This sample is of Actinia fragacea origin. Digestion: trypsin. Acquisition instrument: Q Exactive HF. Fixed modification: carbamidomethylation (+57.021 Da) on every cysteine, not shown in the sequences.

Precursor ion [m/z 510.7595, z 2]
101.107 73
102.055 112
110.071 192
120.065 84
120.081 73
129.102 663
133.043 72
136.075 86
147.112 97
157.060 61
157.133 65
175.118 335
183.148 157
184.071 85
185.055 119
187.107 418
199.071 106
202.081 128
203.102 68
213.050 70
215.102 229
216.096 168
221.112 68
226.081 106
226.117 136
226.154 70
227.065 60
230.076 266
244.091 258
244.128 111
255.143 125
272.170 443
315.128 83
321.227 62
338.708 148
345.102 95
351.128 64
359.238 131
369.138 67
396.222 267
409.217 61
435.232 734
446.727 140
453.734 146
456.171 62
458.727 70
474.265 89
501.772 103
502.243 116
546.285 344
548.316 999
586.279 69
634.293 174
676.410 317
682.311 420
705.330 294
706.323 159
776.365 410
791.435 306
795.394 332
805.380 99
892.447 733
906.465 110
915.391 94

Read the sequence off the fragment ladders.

The precursor, m/z 510.7595 with charge state 2+, has neutral mass 1019.504 Da.

Beginning at water plus a proton (19.018), read the y ions from the C-terminus:
y1 175.118: +156.100 = R
y2 272.170: +97.052 = P
y3 435.232: +163.062 = Y
y4 548.316: +113.084 = L/I
y5 676.410: +128.094 = K
y6 791.435: +115.025 = D
y7 906.465: +115.030 = D
Last y -> MH+ (whole peptide): 114.05 = N

b series, read from the N-terminus, beginning at a proton (1.007):
b2 230.076: +229.069 = a gap, perhaps D + N
b3 345.102: +115.026 = D
b5 586.279: +241.177 = a gap, perhaps K + L/I
Step from the last b ion to MH+ less water: 416.22 = an unread stretch

We match the spectrum to NDDKLYPR, calculated mass 1019.504 Da. The mass differences alone cannot distinguish L from I.

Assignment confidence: very high, 99%
What each peak is: {"immonium K": 101.107, "immonium Y": 136.075, "y1": 175.118, "a2": 202.081, "b2-NH3": 213.050, "b2": 230.076, "y2-NH3": 255.143, "y2": 272.170, "y5^2": 338.708, "b3": 345.102, "y6^2": 396.222, "y3": 435.232, "y7^2": 453.734, "b4-NH3": 456.171, "parent-NH3^2": 502.243, "y4": 548.316, "b5": 586.279, "y5": 676.410, "y6": 791.435, "y7": 906.465}